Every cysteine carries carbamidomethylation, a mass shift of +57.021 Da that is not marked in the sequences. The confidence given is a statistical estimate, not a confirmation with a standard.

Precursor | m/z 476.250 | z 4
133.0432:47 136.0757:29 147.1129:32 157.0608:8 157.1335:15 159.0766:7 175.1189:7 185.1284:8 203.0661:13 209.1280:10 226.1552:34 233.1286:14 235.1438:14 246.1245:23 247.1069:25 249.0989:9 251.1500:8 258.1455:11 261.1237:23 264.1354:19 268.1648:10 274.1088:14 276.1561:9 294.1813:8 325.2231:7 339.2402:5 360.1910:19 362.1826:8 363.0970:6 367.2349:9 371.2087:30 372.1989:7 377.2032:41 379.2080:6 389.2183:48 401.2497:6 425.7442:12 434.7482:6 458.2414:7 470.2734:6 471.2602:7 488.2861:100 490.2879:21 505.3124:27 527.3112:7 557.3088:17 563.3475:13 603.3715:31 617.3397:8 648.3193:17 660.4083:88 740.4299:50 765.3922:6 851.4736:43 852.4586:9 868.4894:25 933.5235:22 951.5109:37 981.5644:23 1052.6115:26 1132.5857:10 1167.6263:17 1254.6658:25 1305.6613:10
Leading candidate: KPYVCSDALQHLITEK
Match confidence: 99%
Runners-up: nothing close
Modified residues: only the fixed ones | Molecular formula: C84H136N22O26S | Calculated monoisotopic mass: 1900.9717 Da | Share of listed intensity explained: 60% | Backbone bonds with an ion: 13 of 15 | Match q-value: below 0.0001 | Source protein: Peptide hydrolase (SMACR_01180, A0A8S8ZSW9) | Observed mass: 1900.971 Da | Residues whose order the peaks leave open: K1-P2, S6-D7
Assigned peaks: 133.0432 [Imm-C(cam)] | 136.0757 [Imm-Y] | 147.1129 [y1] | 157.1335 [AL-CO internal] | 185.1284 [AL internal] | 203.0661 [SD internal] | 209.1280 [b2-NH3] | 226.1552 [b2] | 233.1286 [PY-CO internal] | 251.1500 [HL internal] | 258.1455 [y2-H2O] | 261.1237 [PY internal] | 276.1561 [y2] | 360.1910 [PYV internal] | 363.0970 [CSD internal] | 371.2087 [b3-H2O] | 377.2032 [y3] | 379.2080 [LQH internal] | 389.2183 [b3] | 425.7442 [y7-H2O^2] | 434.7482 [y7^2] | 470.2734 [b4-H2O] | 471.2602 [b4-NH3] | 488.2861 [b4] | 490.2879 [y4] | 603.3715 [y5] | 648.3193 [b5] | 740.4299 [y6] | 868.4894 [y7] | 981.5644 [y8] | 1052.6115 [y9] | 1254.6658 [y11]

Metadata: The sample analysed here came from Sordaria macrospora. The peptides come from proteins digested with trypsin.